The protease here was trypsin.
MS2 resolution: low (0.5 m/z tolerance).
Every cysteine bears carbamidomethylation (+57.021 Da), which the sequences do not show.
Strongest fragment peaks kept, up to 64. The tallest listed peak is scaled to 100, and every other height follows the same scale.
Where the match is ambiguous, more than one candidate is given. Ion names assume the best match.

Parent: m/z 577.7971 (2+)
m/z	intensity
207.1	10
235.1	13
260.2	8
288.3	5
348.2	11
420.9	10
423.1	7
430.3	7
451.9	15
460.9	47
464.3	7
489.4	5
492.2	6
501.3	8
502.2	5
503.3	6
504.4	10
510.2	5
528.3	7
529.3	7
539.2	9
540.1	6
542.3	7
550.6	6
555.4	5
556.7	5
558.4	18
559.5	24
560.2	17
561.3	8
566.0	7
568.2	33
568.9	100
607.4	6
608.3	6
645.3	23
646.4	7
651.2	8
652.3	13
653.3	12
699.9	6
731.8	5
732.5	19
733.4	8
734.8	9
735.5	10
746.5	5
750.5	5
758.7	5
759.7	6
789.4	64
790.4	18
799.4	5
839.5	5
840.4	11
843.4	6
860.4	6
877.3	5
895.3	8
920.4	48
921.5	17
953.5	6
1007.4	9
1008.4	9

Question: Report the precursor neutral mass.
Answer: The expression (m/z − 1.00728) × 2 evaluates to 1153.580 Da.

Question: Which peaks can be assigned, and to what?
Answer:
y2 +LK: 260.2
y4 +GI: 430.3
y5 +A: 501.3
y6 +G: 558.4
y7 +S: 645.3
y8 +S: 732.5
y9 +G: 789.4
y10 +M: 920.4
y10²⁺: 460.9
y11 +S: 1007.4
y11²⁺: 504.4
b2 +FS: 235.1
b4 +MG: 423.1
b5 +S: 510.2
b10: 895.3
b11 +L: 1008.4
y10-H2O²⁺: 451.9
b3-H2O: 348.2
b5-H2O: 492.2
b10-H2O: 877.3
a2: 207.1
parent-H2O²⁺: 568.9
y7 isotope: 646.4
y8 isotope: 733.4
y9 isotope: 790.4
y10 isotope: 921.5

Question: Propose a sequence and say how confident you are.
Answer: FSMGSSGAGILK
Estimated probability: 99%

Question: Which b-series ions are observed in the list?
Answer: b2, b4, b5, b10 and b11.

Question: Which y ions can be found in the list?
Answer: y2, y4, y5, y6, y7, y8, y9, y10 and y11.

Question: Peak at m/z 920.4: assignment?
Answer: m/z 920.4 is labelled y10, which refers to the last 10 residues (MGSSGAGILK), charge 1+.